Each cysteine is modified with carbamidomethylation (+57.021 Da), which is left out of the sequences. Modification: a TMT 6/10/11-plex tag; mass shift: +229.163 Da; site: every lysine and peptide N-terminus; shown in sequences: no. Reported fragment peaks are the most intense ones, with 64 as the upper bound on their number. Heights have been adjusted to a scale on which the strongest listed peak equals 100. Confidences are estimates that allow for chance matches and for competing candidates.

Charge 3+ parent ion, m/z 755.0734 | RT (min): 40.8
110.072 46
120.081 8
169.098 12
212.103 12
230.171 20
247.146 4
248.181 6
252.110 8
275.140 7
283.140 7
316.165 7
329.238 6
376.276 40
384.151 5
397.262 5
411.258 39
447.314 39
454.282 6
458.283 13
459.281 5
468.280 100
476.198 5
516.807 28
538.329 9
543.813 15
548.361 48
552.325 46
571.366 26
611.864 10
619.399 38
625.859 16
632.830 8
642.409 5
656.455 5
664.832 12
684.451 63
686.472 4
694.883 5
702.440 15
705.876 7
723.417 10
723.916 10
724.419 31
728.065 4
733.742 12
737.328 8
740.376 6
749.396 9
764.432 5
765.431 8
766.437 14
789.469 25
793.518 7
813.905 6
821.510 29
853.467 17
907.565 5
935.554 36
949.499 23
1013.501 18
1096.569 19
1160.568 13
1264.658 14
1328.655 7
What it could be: {"VELLHNPAFCSM(ox)ATAK": "almost certain, 99%"}
Mods: oxidation on M12
Calculated mass: 2262.1906 Da
Precursor error: +3.4 ppm
Share of listed intensity explained: 85%
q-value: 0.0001
Protein's organism: Rattus norvegicus
Measured neutral mass: 2262.198 Da
Ion assignments: 110.07 is H immonium | 120.08 is F immonium | 169.10 is int(PA) | 212.10 is int(NP) | 230.17 is whole tag | 252.11 is int(HN) | 283.14 is int(NPA) | 316.17 is int(PAF) | 329.24 is b1 | 376.28 is y1 | 411.26 is b5^2 | 447.31 is y2 | 458.28 is b2 | 468.28 is b6^2 | 476.20 is int(PAFC) | 516.81 is b7^2 | 543.81 is b8-17^2 | 548.36 is y3 | 552.33 is b8^2 | 571.37 is b3 | 619.40 is y4 | 625.86 is b9^2 | 632.83 is y10-64^2 | 656.46 is a4 | 664.83 is y10^2 | 684.45 is b4 | 702.44 is y5-64 | 705.88 is b10^2 | 733.74 is precursor-64^3 | 749.40 is b11^2 | 766.44 is y5 | 789.47 is y6-64 | 793.52 is a5 | 813.91 is b12-18^2 | 821.51 is b5 | 853.47 is y6 | 935.55 is b6 | 949.50 is y7-64 | 1013.50 is y7 | 1096.57 is y8-64 | 1160.57 is y8 | 1264.66 is y10-64 | 1328.66 is y10

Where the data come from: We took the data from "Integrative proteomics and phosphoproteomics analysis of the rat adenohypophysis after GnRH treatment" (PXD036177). The sample was obtained from Rattus norvegicus. The sample: material: adenohypophysis; multiplexed conditions: negative control and GnRH (gonadorelin) treated. Cleaved with trypsin. The measurements used Q Exactive HF as the mass spectrometer and HCD for fragmentation.